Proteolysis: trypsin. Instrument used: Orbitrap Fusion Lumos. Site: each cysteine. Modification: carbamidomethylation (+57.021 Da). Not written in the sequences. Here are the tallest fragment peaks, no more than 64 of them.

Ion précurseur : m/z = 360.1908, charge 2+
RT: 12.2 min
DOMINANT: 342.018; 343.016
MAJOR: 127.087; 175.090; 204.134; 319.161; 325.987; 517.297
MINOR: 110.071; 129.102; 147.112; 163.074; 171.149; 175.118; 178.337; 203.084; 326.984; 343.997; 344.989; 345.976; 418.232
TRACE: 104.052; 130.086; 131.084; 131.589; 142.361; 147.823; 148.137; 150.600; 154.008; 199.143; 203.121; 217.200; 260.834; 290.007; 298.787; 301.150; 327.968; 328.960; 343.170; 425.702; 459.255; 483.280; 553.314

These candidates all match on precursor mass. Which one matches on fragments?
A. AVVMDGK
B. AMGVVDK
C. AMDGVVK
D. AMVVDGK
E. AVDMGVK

D, AMVVDGK.

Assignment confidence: 99%
Interpreted peaks: 104.052 M immonium, 129.102 y1-H2O, 130.086 y1-NH3, 147.112 y1, 175.090 a2, 203.084 b2, 204.134 y2, 301.150 y3-H2O, 319.161 y3, 418.232 y4, 517.297 y5